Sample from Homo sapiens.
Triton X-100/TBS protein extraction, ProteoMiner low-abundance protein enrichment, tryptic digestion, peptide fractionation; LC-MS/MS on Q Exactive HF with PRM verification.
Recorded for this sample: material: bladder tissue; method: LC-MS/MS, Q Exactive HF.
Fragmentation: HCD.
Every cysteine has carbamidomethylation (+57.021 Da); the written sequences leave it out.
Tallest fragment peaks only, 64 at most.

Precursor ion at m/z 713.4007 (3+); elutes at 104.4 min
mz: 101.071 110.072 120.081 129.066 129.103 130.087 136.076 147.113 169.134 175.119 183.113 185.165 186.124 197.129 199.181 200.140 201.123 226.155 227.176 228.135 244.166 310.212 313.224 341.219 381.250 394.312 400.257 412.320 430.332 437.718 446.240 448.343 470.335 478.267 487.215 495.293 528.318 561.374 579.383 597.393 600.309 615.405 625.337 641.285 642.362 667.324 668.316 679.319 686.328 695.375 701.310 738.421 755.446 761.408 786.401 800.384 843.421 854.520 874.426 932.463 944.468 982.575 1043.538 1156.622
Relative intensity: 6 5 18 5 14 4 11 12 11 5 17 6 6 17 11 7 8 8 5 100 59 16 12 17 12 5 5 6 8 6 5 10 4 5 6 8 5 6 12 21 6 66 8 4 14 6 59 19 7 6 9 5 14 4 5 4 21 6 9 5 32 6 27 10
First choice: GAVIPVLANFIVTGEEQGVPK (prob. 0.99)
Modified residues: none | Elemental formula: C98H160N24O29 | Precursor mass error: +0.9 ppm | Intensity explained: 50% | Backbone bonds with an ion: 12 of 20 | Neutral mass: 2137.180 Da
Matched peaks:
* 101.07 = a2
* 120.08 = immonium F
* 129.07 = b2
* 129.10 = y1-18
* 130.09 = y1-17
* 147.11 = y1
* 200.14 = a3
* 226.16 = y2-18
* 228.14 = b3
* 244.17 = y2
* 310.21 = internal VIP
* 313.22 = a4
* 341.22 = b4
* 381.25 = internal AVIP
* 400.26 = y4
* 446.24 = internal LANF
* 495.29 = internal PVLAN
* 528.32 = y5
* 642.36 = internal PVLANF
* 786.40 = y7
* 843.42 = y8
* 944.47 = y9
* 982.58 = b10
* 1043.54 = y10
* 1156.62 = y11